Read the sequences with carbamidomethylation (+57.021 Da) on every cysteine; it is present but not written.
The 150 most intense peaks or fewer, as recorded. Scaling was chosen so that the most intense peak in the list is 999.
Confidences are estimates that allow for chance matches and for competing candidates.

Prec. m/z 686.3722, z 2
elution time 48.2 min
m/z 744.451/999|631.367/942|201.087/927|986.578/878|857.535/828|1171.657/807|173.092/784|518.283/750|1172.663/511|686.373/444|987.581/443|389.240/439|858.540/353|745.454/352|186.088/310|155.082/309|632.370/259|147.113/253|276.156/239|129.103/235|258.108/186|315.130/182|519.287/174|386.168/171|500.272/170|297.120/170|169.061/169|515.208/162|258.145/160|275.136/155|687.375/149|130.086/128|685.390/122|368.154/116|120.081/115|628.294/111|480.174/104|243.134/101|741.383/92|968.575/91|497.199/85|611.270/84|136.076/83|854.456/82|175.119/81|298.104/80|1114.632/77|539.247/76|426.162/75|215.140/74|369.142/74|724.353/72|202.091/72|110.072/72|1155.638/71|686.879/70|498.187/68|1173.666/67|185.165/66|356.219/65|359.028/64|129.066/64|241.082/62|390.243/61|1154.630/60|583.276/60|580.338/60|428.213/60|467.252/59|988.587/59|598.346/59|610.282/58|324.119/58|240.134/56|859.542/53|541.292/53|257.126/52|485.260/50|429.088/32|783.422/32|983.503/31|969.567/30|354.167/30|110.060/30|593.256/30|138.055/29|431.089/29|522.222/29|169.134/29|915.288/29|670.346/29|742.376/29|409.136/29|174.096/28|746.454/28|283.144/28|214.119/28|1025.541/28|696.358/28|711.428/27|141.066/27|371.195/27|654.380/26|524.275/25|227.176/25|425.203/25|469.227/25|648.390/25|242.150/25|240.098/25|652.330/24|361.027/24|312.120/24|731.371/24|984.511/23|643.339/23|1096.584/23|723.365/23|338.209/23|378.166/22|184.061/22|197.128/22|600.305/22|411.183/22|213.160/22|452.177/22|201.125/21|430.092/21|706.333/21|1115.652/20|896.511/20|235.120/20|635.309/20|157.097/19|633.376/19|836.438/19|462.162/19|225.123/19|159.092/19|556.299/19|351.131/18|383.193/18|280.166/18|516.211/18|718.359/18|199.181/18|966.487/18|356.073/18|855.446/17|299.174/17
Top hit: AEGQELLLELEK (secure, 99%)
Chemical formula: C60H102N14O22 | Mass error: +0.4 ppm | Backbone bonds with an ion: 10 of 11 | Protein: Disintegrin and metalloproteinase domain-containing protein 33 (ADAM33, Q9BZ11) | Order not shown by the fragments: A1-E2
Matched peaks: y1-18 (129.103) | y1-17 (130.086) | y1 (147.113) | a2 (173.092) | a2 13C (174.096) | internal-GQ (186.088) | internal-LL-28 (199.181) | b2 (201.087) | b2 13C (202.091) | internal-EL-28 (215.140) | internal-EL-18 (225.123) | internal-LL (227.176) | b3-18 (240.098) | internal-EL (243.134) | b3 (258.108) | y2-18 (258.145) | y2 (276.156) | internal-EGQ-18 (297.120) | internal-EGQ (315.130) | internal-ELL-18 (338.209) | internal-ELL (356.219) | b4-18 (368.154) | b4-17 (369.142) | internal-QEL (371.195) | b4 (386.168) | y3 (389.240) | y3 13C (390.243) | internal-GQEL (428.213) | internal-LELE (485.260) | b5-18 (497.199) | b5-17 (498.187) | y4-18 (500.272) | b5 (515.208) | b5 13C (516.211) | y4 (518.283) | y4 13C (519.287) | b6-18 (610.282) | b6-17 (611.270) | b6 (628.294) | y5 (631.367) | y5 13C (632.370) | y5 13C2 (633.376) | precursor^2 (686.373) | precursor^2 13C (686.879) | b7-18 (723.365) | b7-17 (724.353) | b7 (741.383) | y6 (744.451) | y6 13C (745.454) | y6 13C2 (746.454) | b8 (854.456) | y7 (857.535) | y7 13C (858.540) | y7 13C2 (859.542) | b9-17 (966.487) | y8-18 (968.575) | b9 (983.503) | b9 13C (984.511) | y8 (986.578) | y8 13C (987.581) | y8 13C2 (988.587) | b10 (1096.584) | y9 (1114.632) | y10-17 (1154.630) | y10-17 13C (1155.638) | y10 (1171.657) | y10 13C (1172.663) | y10 13C2 (1173.666)

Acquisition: Species sampled: Homo sapiens. Tandem mass spectra were obtained by HCD.